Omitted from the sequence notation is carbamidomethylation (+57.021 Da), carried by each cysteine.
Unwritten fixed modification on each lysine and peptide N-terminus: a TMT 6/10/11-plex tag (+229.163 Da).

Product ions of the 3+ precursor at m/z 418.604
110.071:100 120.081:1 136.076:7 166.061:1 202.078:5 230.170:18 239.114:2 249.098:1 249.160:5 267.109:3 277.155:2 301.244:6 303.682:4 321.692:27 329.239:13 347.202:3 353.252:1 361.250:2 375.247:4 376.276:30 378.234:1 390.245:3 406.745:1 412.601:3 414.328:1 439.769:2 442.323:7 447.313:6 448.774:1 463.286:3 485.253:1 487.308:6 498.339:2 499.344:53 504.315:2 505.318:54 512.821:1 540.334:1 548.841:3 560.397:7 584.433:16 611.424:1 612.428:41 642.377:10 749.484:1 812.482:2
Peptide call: VIGLHEK (confident)
Molecular formula: C52[13C]8H102N12[15N]2O14; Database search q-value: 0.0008; Observed mass: 1252.790 Da
Peak labels:
ion	m/z
immonium H	110.071
tag ion	230.170
internal-HE-CO	239.114
internal-HE-H2O	249.098
internal-HE	267.109
a1	301.244
y3^2	321.692
b1	329.239
b5^2	375.247
y1	376.276
y4^2	378.234
y5^2	406.745
precursor-H2O^3	412.601
a2	414.328
b6^2	439.769
b2	442.323
y6^2	463.286
y2-H2O	487.308
b3	499.344
y2	505.318
a4	584.433
b4	612.428
y3	642.377
b5	749.484
y5	812.482

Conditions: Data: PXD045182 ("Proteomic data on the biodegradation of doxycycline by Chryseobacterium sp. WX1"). Biological source: Chryseobacterium sp. P567. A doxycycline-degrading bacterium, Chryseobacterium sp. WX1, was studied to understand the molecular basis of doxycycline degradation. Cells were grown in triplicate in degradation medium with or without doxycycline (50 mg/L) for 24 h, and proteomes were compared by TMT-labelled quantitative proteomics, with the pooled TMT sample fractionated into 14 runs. Conditions of this sample: strain: WX1; material: cells; time: 24 h; medium: doxycycline degradation medium. Proteolytic enzyme: trypsin. MS2 spectra: HCD, acquired on Orbitrap Exploris 480.